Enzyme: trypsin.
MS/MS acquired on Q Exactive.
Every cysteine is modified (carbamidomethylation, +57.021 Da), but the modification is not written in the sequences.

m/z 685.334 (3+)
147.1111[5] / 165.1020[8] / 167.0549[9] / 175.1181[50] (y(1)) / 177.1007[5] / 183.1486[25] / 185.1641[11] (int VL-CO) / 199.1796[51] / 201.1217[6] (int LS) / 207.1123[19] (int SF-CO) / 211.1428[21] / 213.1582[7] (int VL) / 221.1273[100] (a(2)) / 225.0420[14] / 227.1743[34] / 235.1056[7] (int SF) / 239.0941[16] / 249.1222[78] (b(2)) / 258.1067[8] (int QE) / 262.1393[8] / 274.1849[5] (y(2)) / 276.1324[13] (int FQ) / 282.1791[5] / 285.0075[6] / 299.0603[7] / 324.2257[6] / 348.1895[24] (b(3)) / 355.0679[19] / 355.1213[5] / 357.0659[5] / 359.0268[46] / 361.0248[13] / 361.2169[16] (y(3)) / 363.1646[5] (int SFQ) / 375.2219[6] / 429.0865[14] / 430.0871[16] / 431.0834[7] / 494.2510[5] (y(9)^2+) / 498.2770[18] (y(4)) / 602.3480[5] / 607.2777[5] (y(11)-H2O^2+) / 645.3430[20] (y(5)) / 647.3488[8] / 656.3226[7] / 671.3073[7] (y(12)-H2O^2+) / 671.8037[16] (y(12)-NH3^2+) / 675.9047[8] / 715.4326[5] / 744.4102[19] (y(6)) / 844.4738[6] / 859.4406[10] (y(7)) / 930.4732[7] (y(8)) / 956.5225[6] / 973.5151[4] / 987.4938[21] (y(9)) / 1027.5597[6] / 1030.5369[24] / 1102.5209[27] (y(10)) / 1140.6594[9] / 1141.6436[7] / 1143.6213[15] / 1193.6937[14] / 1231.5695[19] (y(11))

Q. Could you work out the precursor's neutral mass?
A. 2052.980 Da, from (m/z − 1.00728) × 3.

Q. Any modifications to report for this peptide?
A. Yes, the peptide has deamidation on N9.

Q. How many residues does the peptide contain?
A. The peptide is 18 residues long.

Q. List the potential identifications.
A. TFVLSFQEN(deam)GADVFHSVR
How sure: 99%